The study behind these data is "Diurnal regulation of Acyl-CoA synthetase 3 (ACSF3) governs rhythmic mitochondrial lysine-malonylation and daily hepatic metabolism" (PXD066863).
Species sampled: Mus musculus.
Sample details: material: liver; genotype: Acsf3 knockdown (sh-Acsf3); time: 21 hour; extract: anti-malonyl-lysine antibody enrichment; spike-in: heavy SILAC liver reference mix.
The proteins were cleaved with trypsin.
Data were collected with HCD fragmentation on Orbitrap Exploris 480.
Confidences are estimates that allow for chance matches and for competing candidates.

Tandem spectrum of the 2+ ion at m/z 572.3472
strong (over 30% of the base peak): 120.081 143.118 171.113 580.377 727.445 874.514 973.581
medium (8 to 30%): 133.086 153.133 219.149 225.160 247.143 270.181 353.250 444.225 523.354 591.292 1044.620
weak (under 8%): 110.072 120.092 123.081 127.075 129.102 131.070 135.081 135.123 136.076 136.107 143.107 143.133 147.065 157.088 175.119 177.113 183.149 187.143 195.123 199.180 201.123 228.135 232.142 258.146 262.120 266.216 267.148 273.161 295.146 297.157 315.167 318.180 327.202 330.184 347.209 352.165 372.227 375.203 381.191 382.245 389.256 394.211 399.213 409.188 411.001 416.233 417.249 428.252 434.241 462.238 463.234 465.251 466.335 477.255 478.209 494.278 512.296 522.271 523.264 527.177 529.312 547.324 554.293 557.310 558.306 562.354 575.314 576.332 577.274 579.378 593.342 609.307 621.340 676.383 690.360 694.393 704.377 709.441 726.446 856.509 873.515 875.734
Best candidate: VAVFFGGLSIK(+6) (near certain)
Theoretical neutral mass: 1142.6795 Da | Bond coverage: 10 of 10 | Observed mass: 1142.680 Da
Labelled peaks:
* 153.133 = y1
* 266.216 = y2
* 353.250 = y3
* 466.335 = y4
* 523.354 = y5
* 580.377 = y6
* 727.445 = y7
* 874.514 = y8
* 973.581 = y9
* 1044.620 = y10
* 171.113 = b2
* 270.181 = b3
* 417.249 = b4
* 621.340 = b6
* 135.123 = y1-H2O
* 136.107 = y1-NH3
* 709.441 = y7-H2O
* 856.509 = y8-H2O
* 143.118 = a2
* 389.256 = a4
* 593.342 = a6
* 201.123 = internal LS
* 219.149 = internal VF-CO
* 228.135 = internal GGL
* 247.143 = internal VF
* 258.146 = internal GLS
* 262.120 = internal FGG
* 267.148 = internal FF-CO
* 295.146 = internal FF
* 315.167 = internal GGLS
* 318.180 = internal AVF
* 352.165 = internal FFG
* 375.203 = internal FGGL
* 394.211 = internal VFF
* 409.188 = internal FFGG
* 465.251 = internal AVFF
* 120.081 = F immonium